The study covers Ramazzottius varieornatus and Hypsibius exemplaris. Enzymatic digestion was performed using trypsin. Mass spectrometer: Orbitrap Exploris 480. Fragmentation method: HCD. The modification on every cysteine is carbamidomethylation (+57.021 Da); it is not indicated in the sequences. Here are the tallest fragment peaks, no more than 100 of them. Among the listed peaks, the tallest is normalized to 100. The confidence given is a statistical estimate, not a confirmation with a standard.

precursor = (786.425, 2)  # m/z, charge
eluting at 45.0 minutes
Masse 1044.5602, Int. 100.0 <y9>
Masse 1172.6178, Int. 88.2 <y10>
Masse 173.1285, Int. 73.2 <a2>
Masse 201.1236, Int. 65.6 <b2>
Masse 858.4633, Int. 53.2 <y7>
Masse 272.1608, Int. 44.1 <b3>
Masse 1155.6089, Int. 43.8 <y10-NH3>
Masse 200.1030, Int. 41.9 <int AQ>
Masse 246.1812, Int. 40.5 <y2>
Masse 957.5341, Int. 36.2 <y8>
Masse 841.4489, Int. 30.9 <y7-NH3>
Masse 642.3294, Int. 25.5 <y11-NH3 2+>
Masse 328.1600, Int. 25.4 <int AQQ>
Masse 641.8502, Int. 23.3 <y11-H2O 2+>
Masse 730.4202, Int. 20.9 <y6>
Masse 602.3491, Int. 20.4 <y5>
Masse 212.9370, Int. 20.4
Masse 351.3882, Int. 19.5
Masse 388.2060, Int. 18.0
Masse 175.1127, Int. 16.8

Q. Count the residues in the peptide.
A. Its length is 14 residues.

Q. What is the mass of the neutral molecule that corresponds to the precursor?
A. Evaluating 2 × (m/z − 1.00728) gives 1570.835 Da.

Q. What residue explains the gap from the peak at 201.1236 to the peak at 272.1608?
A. For a gap of 71.0372, the match is alanine (A), with residue mass 71.0371.

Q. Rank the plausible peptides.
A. SIAQQSVQQEQVVK
P(correct): 0.99
Alternative assignments: n/a

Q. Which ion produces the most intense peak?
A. What appears at m/z 1044.5602 is y9, namely the last 9 residues (SVQQEQVVK), charge 1+.

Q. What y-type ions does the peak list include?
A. y2, y5, y6, y7, y8, y9 and y10.

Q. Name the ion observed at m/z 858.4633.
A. m/z 858.4633 is labelled y7, which refers to the last 7 residues (QQEQVVK), charge 1+.